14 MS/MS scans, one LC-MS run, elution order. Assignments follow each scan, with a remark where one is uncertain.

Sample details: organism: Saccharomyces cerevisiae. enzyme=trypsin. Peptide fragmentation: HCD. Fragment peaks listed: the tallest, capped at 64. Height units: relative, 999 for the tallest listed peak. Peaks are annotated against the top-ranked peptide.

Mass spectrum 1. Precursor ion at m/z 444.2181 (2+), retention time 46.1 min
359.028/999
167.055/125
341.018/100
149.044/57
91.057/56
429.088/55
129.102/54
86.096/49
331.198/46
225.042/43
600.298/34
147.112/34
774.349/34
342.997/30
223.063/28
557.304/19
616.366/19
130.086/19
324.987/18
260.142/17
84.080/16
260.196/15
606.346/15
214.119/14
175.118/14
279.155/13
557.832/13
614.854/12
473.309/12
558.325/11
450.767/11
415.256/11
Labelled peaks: y1 +K at 147.112 | y3 +PS at 331.198 | y6 +GPD at 600.298 | y7 +C[+71.0371] at 774.349 | y1-18 at 129.102 | y1-17 at 130.086 | a2 at 260.142 | imm(K-17) at 84.080 | imm(L/I) at 86.096
First choice: IC[+71.0371]GPDPSK (low); else LC[+71.0371]GPDPSK (low)
The sequence fits with Ile and with Leu.

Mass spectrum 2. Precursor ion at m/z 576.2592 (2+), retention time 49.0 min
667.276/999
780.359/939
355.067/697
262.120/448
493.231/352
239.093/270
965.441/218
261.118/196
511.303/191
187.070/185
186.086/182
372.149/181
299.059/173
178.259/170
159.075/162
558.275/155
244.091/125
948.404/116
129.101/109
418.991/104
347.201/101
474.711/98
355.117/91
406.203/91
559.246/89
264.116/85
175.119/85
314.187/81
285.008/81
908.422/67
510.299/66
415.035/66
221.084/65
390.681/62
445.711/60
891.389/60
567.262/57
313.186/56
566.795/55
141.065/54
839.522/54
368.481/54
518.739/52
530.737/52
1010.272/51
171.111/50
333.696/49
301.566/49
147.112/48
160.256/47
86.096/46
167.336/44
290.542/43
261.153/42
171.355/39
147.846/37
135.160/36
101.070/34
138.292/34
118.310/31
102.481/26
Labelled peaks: y1 +R at 175.119 | y4 +SGS at 406.203 | y5 +S at 493.231 | y6 +C[+71.0371] at 667.276 | y7 +I at 780.359 | y7(2+) at 390.681 | y8 +Q at 908.422 | y9 +G at 965.441 | y10(2+) +A at 518.739 | b2 +N[+0.9840]A at 187.070 | b3 +G at 244.091 | b4 +Q at 372.149 | y8-17 at 891.389 | y8-18(2+) at 445.711 | y9-17 at 948.404 | y9-17(2+) at 474.711 | b4-17 at 355.117 | a2 at 159.075 | internal GQ at 186.086 | imm(L/I) at 86.096 | imm(Q) at 101.070
First choice: N[+0.9840]AGQIC[+71.0371]SSGSR (high)

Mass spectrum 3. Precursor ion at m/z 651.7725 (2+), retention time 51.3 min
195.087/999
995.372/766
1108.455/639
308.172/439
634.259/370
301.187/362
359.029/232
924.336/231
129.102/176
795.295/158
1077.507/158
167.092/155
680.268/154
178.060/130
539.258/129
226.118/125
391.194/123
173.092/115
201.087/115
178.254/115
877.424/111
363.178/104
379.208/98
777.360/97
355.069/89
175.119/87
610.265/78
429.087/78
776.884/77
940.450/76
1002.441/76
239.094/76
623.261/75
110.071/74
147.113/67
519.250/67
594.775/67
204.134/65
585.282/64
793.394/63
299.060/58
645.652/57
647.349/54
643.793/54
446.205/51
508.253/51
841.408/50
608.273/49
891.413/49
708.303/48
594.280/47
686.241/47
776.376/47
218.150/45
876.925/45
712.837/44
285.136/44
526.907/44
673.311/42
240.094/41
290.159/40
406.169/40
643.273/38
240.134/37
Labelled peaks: y1 +R at 175.119 | y3 +SE at 391.194 | y5 +C[+71.0371]D at 680.268 | y6 +D at 795.295 | y7 +E at 924.336 | y8 +A at 995.372 | y9 +L at 1108.455 | y10(2+) +H at 623.261 | b2 +GH at 195.087 | b3 +L at 308.172 | b4 +A at 379.208 | b5 +E at 508.253 | b3-18 at 290.159 | a2 at 167.092 | internal AE-28 at 173.092 | internal AE at 201.087 | imm(H) at 110.071
First choice: GHLAEDC[+71.0371]DSER (high)

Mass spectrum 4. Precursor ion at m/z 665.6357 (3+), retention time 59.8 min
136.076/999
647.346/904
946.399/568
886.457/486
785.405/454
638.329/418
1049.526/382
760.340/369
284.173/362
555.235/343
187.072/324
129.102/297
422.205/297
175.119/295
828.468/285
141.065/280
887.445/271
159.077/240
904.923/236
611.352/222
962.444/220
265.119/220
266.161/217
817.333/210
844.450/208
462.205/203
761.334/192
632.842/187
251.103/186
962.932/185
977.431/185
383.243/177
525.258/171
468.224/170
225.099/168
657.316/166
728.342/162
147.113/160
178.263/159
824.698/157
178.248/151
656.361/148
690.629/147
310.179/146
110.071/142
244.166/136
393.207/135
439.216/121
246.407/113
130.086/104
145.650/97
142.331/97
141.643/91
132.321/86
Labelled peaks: y1 +K at 147.113 | y2 +H at 284.173 | y3 +V at 383.243 | y5 +EV at 611.352 | y6 +C[+71.0371] at 785.405 | y6(2+) at 393.207 | y7 +T at 886.457 | y8 +Y at 1049.526 | y8(2+) at 525.258 | y14(2+) at 904.923 | y15(2+) +D at 962.444 | b2 +AD at 187.072 | b8 at 946.399 | b9(2+) +Y at 555.235 | y1-18 at 129.102 | y1-17 at 130.086 | y2-18 at 266.161 | a2 at 159.077 | internal YT at 265.119 | internal SH[+15.9949]NL at 468.224 | imm(H) at 110.071 | imm(Y) at 136.076
First choice: ADYESH[+15.9949]NLYTC[+71.0371]EVVHK (very low)

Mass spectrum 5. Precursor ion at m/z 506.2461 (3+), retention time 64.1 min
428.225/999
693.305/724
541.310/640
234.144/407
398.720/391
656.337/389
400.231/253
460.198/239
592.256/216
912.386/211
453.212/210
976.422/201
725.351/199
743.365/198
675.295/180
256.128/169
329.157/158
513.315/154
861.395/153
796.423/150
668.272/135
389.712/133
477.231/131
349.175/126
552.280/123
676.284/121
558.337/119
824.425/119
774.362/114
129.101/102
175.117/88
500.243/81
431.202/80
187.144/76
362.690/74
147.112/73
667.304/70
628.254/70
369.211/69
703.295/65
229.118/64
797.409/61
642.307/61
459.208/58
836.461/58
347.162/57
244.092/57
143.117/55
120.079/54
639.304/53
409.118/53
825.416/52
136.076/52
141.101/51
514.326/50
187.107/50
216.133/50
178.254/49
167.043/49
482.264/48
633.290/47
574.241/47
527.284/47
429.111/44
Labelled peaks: y1 +K at 147.112 | y2 +S at 234.144 | y3 +D at 349.175 | y4 +Q at 477.231 | y5 +D at 592.256 | y6 +T(-18.01) at 675.295 | y7 +V at 774.362 | y8 +S at 861.395 | y8(2+) at 431.202 | y9 +D at 976.422 | b3 +RDG at 329.157 | b4 +V at 428.225 | b5 +L at 541.310 | b6 +D at 656.337 | b7 +S at 743.365 | y1-18 at 129.101 | y2-18 at 216.133 | y4-17 at 460.198 | y5-18 at 574.241 | b6-17 at 639.304 | b7-18 at 725.351 | b8-18 at 824.425 | b8-17 at 825.416 | b12-18(2+) at 633.290 | a4 at 400.231 | a5 at 513.315 | p-18(3+) at 500.243 | internal SV at 187.107 | internal LD at 229.118 | internal DQ at 244.092
First choice: RDGVLDSVT(-18.01)DQDSK (very low); else RDGVLDS(-18.01)VTDQDSK (very low)
Too few site-determining ions to place the modification firmly.

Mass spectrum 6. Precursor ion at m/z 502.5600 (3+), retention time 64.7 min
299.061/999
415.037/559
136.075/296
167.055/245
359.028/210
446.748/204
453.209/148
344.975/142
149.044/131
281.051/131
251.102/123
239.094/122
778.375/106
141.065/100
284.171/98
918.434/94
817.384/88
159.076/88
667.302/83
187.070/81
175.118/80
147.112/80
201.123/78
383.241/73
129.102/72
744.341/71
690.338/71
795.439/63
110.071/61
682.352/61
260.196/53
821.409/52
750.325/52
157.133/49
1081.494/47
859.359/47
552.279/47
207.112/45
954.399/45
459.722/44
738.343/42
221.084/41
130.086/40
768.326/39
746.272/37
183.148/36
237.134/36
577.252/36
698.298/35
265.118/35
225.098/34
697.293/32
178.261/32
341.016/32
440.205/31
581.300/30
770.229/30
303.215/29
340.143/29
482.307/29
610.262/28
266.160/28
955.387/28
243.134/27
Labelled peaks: y1 +R at 175.118 | y3 +YD at 453.209 | y4 +V at 552.279 | y5 +D at 667.302 | y6 +A at 738.343 | b5 at 610.262 | b6 +S at 697.293 | b7 +A at 768.326 | b9 +AD at 954.399 | b6-18(2+) at 340.143 | b7-18 at 750.325 | imm(H) at 110.071 | imm(Y) at 136.075
First choice: (+42.01)-FPHGESAADVYDR (low)

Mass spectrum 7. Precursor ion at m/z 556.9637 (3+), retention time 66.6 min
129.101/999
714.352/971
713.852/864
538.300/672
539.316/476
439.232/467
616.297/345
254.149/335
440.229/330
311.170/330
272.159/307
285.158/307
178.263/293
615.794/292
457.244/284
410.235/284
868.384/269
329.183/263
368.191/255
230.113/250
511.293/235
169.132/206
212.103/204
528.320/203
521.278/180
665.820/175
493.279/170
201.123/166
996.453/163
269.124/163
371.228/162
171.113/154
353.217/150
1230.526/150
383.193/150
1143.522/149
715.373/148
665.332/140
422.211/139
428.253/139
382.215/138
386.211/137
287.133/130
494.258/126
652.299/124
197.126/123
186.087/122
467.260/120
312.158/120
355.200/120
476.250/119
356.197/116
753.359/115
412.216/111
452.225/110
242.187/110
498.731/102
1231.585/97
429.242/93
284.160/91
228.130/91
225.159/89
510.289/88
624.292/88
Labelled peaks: y4 at 452.225 | y6 +AE at 652.299 | y7 +T at 753.359 | y8 +D at 868.384 | y9(2+) +K at 498.731 | y10 +F at 1143.522 | y11(2+) +S at 615.794 | y12(2+) +V at 665.332 | y13(2+) +P at 713.852 | b2 +LK at 242.187 | b2-17 at 225.159 | y11(2+)+i at 616.297 | y13(2+)+i at 714.352
First choice: LKPVSFKDTAEGYGR as its M+1 isotope (very high)
Molecular formula: C75H118N20O23 | Share of listed intensity explained: 25% | Order taken from the database: L1-K2, A10-E11, G12-R15

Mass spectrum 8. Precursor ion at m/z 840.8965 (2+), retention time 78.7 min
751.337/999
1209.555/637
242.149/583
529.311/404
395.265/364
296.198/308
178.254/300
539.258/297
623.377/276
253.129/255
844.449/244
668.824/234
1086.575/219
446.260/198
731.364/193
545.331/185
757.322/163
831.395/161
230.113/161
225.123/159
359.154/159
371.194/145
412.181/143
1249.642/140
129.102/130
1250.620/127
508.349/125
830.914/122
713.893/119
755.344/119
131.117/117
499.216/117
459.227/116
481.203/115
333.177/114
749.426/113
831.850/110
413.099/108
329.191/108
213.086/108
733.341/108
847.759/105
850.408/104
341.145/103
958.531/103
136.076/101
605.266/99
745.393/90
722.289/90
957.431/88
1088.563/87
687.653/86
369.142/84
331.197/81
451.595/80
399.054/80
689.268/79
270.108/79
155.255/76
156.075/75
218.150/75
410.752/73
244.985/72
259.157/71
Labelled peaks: y1 +H at 156.075 | y2 +P at 253.129 | y5 +GQT at 539.258 | y7 +PD at 751.337 | y8 +V at 850.408 | y11 +PDF at 1209.555 | b2 +LQ at 242.149 | b3 +E at 371.194 | b7 at 831.395 | b2-17 at 225.123 | internal PDG at 270.108 | internal QET-18 at 341.145 | internal QET at 359.154 | internal PDFV at 459.227 | internal PDGQT at 499.216
First choice: LQETPDFVPDGQTPH (very high)
Molecular formula: C74H109N19O26 | Precursor error: -0.4 ppm | Share of listed intensity explained: 37% | Order taken from the database: L1-Q2, P5-F7, P9-D10, G11-T13

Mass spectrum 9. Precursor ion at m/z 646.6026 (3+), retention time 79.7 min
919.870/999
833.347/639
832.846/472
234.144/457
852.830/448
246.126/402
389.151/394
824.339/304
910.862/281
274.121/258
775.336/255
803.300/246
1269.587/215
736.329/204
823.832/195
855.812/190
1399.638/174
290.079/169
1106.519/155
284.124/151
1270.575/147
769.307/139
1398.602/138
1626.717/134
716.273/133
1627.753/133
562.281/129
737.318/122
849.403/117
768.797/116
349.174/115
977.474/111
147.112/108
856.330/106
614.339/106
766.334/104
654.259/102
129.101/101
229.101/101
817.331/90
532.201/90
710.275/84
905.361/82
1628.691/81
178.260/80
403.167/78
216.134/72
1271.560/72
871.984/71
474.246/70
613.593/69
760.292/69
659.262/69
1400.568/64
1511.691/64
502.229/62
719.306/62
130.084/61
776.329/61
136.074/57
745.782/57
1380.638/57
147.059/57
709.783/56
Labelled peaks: y1 +K at 147.112 | y2 +S at 234.144 | y3 +D at 349.174 | y5 +NV at 562.281 | y6 +C[+71.0371] at 736.329 | y7 +L at 849.403 | y8 +Q at 977.474 | y9 +E at 1106.519 | y10 +Y at 1269.587 | y12(2+) +IE[+37.9469] at 775.336 | y13(2+) +D at 832.846 | y14(2+) +C[+71.0371] at 919.870 | b2 +VC[+71.0371] at 274.121 | b3 +D at 389.151 | b4 +I at 502.229 | y1-18 at 129.101 | y1-17 at 130.084 | y2-18 at 216.134 | y6-17 at 719.306 | y11-18(2+) at 709.783 | y11-17(2+) at 710.275 | y12-18(2+) at 766.334 | y13-18(2+) at 823.832 | y13-17(2+) at 824.339 | y14-18(2+) at 910.862 | a2 at 246.126 | internal C[+71.0371]D at 290.079 | internal C[+71.0371]DI at 403.167 | imm(Y) at 136.074 | y13(2+)+i at 833.347
First choice: VC(+71.04)DIEYEQLC(+71.04)NVDSK and a calcium ion in place of two protons (+37.947 Da), position not fixed by the fragments (low)

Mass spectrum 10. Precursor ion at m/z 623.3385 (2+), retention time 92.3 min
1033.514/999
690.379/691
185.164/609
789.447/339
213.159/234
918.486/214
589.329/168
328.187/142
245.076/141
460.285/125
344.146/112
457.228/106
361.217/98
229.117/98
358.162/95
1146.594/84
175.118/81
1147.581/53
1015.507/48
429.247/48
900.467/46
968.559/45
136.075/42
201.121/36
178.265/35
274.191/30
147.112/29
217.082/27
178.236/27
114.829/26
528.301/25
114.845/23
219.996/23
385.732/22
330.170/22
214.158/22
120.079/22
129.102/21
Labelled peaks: y1 +R at 175.118 | y2 +V at 274.191 | y3 +S at 361.217 | y4 +V at 460.285 | y5 +E at 589.329 | y6 +T at 690.379 | y7 +V at 789.447 | y8 +E at 918.486 | y9 +D at 1033.514 | y10 +L at 1146.594 | b2 +VL at 213.159 | b3 +D at 328.187 | b4 +E at 457.228 | y8-18 at 900.467 | y9-18 at 1015.507 | a2 at 185.164 | internal VT at 201.121 | internal DE-28 at 217.082 | internal LD at 229.117 | internal DE at 245.076 | internal DEV at 344.146 | internal LDE at 358.162
First choice: VLDEVTEVSVR (very high)
Molecular formula: C53H92N14O20 | Precursor error: +1.0 ppm | Share of listed intensity explained: 90% | Order taken from the database: none

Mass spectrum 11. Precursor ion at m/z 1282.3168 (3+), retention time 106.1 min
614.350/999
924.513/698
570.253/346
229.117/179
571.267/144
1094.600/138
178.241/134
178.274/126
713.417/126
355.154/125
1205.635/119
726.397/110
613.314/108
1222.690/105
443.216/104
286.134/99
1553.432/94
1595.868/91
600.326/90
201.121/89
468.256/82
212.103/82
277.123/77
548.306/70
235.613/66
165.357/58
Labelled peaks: y5 at 614.350 | y6 +V at 713.417 | y8 +PN at 924.513 | y10 +GL at 1094.600 | y11 +Q at 1222.690 | b2 +DL at 229.117 | b4 +VD at 443.216 | b6 +LG at 613.314 | b7 +I at 726.397 | y11-17 at 1205.635 | a2 at 201.121 | internal PN at 212.103
First choice: DLVDLGIWDDSM(+15.99)KQYLITQN(+0.98)GSIQGLPNVPQELK (moderate)

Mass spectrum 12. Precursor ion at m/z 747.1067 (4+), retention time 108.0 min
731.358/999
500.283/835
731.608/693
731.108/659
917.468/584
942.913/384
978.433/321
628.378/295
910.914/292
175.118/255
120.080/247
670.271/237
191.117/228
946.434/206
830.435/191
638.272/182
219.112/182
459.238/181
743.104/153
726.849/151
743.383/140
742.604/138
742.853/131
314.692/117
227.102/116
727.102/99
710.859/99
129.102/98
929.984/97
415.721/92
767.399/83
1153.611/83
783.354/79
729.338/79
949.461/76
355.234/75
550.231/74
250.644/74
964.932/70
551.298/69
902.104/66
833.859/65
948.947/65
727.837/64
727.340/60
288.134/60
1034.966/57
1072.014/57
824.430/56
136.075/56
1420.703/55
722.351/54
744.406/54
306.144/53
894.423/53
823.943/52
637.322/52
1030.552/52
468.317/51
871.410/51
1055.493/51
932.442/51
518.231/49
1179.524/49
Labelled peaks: y1 +R at 175.118 | y4 +PID at 500.283 | y4(2+) at 250.644 | y5 +K at 628.378 | y5(2+) at 314.692 | y7 +SD at 830.435 | y7(2+) at 415.721 | y8 +S at 917.468 | y8(2+) at 459.238 | y9 +I at 1030.552 | y10(2+) +A at 551.298 | y12(2+) +GD at 637.322 | y13 +F at 1420.703 | y13(2+) at 710.859 | y14(2+) +L at 767.399 | y15(2+) +I at 823.943 | y17(2+) +PD(+37.95) at 948.947 | y19(2+) +FV at 1072.014 | b2 +FA at 219.112 | b3 +S at 306.144 | b3-18 at 288.134 | a2 at 191.117 | p-64(4+) at 731.108 | p-18(4+) at 742.604 | p-17(4+) at 742.853 | imm(F) at 120.080 | imm(Y) at 136.075 | p-64(4+)+i at 731.358 | p-64(4+)+2i at 731.608 | p-17(4+)+i at 743.104
First choice: FASAGYM(+15.99)VFVPDILFGDAISSDKPIDR plus a calcium ion in place of two protons (+37.947 Da), site not determined (high)

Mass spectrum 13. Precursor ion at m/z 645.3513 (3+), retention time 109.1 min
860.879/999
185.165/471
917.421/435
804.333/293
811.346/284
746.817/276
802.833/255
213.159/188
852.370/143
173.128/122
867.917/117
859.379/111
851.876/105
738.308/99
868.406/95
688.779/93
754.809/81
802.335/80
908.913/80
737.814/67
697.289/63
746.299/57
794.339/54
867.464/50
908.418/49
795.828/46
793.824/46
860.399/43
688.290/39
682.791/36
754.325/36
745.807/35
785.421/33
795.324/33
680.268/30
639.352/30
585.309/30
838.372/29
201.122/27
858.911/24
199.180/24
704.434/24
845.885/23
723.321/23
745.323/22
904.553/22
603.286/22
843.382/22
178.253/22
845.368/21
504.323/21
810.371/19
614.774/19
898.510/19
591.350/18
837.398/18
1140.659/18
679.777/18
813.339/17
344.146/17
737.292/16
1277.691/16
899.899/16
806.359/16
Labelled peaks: y5 at 585.309 | y7 +TV at 785.421 | y8 +I at 898.510 | y11 +HEI at 1277.691 | y11(2+) at 639.352 | y15(2+) at 867.464 | b2 +SI at 201.122 | a2 at 173.128
First choice: SIDDLIHEIITVGPHFK (low)

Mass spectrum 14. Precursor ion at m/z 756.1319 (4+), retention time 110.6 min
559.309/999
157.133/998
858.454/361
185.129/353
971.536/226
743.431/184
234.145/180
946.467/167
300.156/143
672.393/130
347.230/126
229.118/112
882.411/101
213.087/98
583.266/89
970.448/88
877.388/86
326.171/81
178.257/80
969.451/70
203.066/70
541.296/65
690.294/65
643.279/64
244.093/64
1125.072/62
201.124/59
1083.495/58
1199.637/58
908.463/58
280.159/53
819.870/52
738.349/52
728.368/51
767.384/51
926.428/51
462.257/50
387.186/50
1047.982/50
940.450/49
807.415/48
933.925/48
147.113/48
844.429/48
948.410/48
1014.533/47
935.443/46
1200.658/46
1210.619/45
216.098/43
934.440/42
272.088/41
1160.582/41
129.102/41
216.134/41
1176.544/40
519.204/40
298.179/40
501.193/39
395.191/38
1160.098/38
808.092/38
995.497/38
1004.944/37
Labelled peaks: y1 +K at 147.113 | y2 +S at 234.145 | y3 +I at 347.230 | y4 +D at 462.257 | y5 +P at 559.309 | y5(2+) at 280.159 | y6 +I at 672.393 | y7 +A at 743.431 | y8 +D at 858.454 | y9 +L at 971.536 | y18(2+) at 1014.533 | y21(2+) +AGY at 1160.098 | y22(2+) +T at 1210.619 | y22(3+) at 807.415 | y26(3+) at 946.467 | b2 +AI at 185.129 | b3 +D at 300.156 | b4 +S at 387.186 | b18(2+) at 969.451 | y1-18 at 129.102 | y2-18 at 216.134 | y5-18 at 541.296 | a2 at 157.133 | internal IS at 201.124 | internal DS at 203.066 | internal PD at 213.087 | internal SQ at 216.098 | internal ID at 229.118 | internal QD at 244.093 | internal IPD at 326.171
First choice: AIDSSQTAGYHVDLTIQDLLDAIPDISK and a sodium ion in place of a proton (+21.982 Da), position not fixed by the fragments (high)